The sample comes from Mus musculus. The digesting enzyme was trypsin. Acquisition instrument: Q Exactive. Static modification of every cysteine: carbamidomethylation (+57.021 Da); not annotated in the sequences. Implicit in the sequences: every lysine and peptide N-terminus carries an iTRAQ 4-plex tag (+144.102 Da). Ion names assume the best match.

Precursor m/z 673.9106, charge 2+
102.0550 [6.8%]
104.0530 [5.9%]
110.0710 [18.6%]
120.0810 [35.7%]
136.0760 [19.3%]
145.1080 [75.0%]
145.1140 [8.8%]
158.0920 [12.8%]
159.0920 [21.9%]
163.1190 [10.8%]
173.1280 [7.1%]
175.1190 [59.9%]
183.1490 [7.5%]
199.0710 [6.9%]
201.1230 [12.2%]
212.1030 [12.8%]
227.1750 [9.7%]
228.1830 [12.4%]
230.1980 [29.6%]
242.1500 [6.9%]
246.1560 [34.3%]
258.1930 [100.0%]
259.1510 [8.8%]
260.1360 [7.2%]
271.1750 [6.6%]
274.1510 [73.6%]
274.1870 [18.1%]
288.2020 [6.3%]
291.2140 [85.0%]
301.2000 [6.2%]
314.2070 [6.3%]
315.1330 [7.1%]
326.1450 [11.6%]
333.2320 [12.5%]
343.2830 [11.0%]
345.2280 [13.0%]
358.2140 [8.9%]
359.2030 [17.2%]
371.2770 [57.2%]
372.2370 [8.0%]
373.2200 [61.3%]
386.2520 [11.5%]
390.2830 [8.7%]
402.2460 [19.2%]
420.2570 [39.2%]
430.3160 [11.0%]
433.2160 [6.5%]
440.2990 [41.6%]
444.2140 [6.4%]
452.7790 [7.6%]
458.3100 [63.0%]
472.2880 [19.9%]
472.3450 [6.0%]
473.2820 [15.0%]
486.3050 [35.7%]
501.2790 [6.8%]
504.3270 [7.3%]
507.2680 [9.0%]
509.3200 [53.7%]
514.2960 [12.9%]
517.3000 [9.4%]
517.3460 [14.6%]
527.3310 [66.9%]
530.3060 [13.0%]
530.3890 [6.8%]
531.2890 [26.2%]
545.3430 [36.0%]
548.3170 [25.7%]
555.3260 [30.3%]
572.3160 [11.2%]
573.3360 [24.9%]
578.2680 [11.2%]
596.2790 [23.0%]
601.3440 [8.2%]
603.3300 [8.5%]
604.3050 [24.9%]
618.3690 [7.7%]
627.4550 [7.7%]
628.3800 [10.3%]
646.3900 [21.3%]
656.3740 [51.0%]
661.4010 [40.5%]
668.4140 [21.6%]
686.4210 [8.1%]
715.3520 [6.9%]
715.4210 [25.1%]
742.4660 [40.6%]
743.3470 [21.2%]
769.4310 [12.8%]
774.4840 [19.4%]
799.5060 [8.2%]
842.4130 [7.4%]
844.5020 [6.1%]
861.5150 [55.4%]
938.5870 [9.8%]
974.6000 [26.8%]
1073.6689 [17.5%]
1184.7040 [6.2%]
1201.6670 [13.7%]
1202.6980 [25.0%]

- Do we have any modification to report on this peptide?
  No, none.

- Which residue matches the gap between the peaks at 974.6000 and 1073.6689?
  The peaks are 99.0689 apart, matching valine (V) with residue mass 99.0684.

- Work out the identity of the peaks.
  - y1+ +K, 291.2140
- y2+ +E, 420.2570
- y3+ +Q, 548.3170
- y4+ +L, 661.4010
- y5+ +L, 774.4840
- y6+ +S, 861.5150
- y7+ +L, 974.6000
- y8+ +V, 1073.6689
- b1+ +E, 274.1510
- b2+ +V, 373.2200
- b3+ +L, 486.3050
- b4+ +S, 573.3360
- b5+ +L, 686.4210
- b6+ +L, 799.5060
- y1-NH3+, 274.1870
- y2-H2O+, 402.2460
- y3-H2O+, 530.3060
- y3-NH3+, 531.2890
- b4-H2O+, 555.3260
- b5-H2O+, 668.4140
- a1+, 246.1560
- a2+, 345.2280
- a3+, 458.3100
- a4+, 545.3430
- int(LSL), 314.2070
- imm. E, 102.0550
- cleaved tag, 145.1080

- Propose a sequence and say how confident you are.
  {"EVLSLLQEK": "99%"}